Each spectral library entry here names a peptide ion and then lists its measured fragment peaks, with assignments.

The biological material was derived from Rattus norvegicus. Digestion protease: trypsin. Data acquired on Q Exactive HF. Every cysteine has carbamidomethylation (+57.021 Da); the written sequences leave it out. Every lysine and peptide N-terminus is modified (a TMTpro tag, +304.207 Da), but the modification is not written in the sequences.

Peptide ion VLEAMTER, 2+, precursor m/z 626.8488
110.071	7	?
112.087	1	immonium R-17
116.070	1	?
120.081	3	?
136.076	2	?
158.092	2	y1-17
175.119	15	y1
187.144	2	?
215.139	2	?
230.170	4	?
231.097	2	?
232.177	1	?
233.180	2	?
261.090	2	?
269.124	1	?
287.135	1	y2-17
304.161	1	y2
305.214	5	tag ion
314.171	1	?
323.225	5	?
376.287	3	a1
388.182	2	y3-17
388.288	2	?
404.282	6	b1
405.209	1	y3
433.273	1	?
440.282	1	?
451.320	9	?
517.366	3	b2
522.357	1	?
536.250	1	y4
538.352	2	?
548.373	8	?
564.403	1	?
607.286	11	y5
617.844	1	prec-18^2
646.409	8	b3
679.413	2	?
717.446	10	b4
736.329	2	y6
808.414	2	?
848.486	4	b5
849.413	7	y7
948.481	2	?
949.534	2	b6
1005.502	1	?
1020.516	2	?
1023.525	4	?
1031.512	1	?
1036.534	2	?
1047.525	1	?
1053.542	4	?
1074.527	6	?
1079.543	14	?
1091.550	53	?
1096.567	100	?
1123.559	12	?
1240.682	3	?
1252.688	57	prec
ID confidence: 99%

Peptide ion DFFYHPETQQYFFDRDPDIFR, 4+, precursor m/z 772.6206
110.071	72	immonium H
120.081	19	immonium F
136.076	21	immonium Y
175.119	12	y1
199.108	6	internal-PE-28
200.139	2	?
213.087	2	internal-DP
227.103	7	internal-PE
305.161	2	y2-17
323.225	2	?
328.151	3	internal-PET
418.299	2	?
420.241	8	b1
435.271	21	y3
451.320	4	?
531.383	3	?
567.310	15	b2
630.451	6	?
647.352	55	y5
686.384	8	a3
714.379	41	b3
729.520	2	?
730.523	3	?
844.546	6	?
845.551	8	?
849.447	14	a4
877.442	49	b4
893.474	2	?
901.453	2	y7-17
918.479	10	y7
986.508	7	a5
1014.501	10	b5
1063.580	2	?
1201.528	5	?
1240.595	2	b7
1310.615	2	y10-17
1330.575	3	?
1355.639	3	?
1427.624	21	?
1469.704	2	b9
1490.707	4	y11
1564.683	2	?
1597.762	4	b10
1601.741	2	y12-17
1618.765	4	y12
1639.703	10	?
1729.798	2	y13-17
1746.822	4	y13
1847.870	21	y14
1958.902	4	y15-18
1976.913	13	y15
2030.947	4	?
2055.955	2	y16-18
2056.948	8	y16-17
2073.967	100	y16
2193.017	4	y17-18
2211.025	14	y17
2374.087	5	y18
2441.116	4	b16
2653.197	7	b18
2668.226	3	y20
2928.328	3	?
2932.341	4	?
3087.470	16	prec
ID confidence: 99%